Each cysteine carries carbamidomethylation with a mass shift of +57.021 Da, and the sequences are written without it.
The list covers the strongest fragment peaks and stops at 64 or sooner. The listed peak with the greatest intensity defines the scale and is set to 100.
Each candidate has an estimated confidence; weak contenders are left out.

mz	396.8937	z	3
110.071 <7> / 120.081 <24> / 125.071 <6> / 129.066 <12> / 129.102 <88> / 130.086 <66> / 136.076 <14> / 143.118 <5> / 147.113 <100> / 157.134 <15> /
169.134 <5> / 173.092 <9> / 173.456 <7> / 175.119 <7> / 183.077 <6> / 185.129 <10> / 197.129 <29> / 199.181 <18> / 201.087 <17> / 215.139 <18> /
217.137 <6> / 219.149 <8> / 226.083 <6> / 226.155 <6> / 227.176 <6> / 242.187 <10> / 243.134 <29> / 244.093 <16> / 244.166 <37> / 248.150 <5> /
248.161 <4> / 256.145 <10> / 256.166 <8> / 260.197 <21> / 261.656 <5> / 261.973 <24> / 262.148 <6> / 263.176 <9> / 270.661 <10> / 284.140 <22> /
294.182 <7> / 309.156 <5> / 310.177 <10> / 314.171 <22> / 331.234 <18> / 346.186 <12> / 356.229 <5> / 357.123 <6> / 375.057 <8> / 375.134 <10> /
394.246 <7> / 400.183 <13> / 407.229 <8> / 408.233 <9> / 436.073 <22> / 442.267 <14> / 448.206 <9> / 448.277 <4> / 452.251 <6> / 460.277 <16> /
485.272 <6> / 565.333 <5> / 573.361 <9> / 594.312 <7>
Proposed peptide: LKNEMLEAIK
How sure: 0.99
Molecular formula: C52H93N13O16S
Theoretical neutral mass: 1187.6584 Da
Error: +0.7 ppm
Source protein: ATP--cob(I)alamin adenosyltransferase (HMPREF0397_1337, D5RDQ2)
Residues: 1233-1242
Peak identities: {"129.102": "y1-H2O", "130.086": "y1-NH3", "147.113": "y1", "242.187": "b2", "260.197": "y2", "314.171": "int LEA", "331.234": "y3", "356.229": "b3", "357.123": "int NEM-H2O", "375.134": "int NEM", "442.267": "y4-H2O", "460.277": "y4", "485.272": "b4", "573.361": "y5"}

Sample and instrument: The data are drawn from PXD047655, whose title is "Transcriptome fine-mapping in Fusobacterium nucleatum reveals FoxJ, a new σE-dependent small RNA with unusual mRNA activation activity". Source species: Fusobacterium nucleatum subsp. nucleatum ATCC 23726. Recorded for this sample: strain: ATCC 23726; material: cells; genome: NZ_CP028109.1. Digest: trypsin. For these measurements the instrument was Orbitrap Fusion and fragmentation was done by HCD.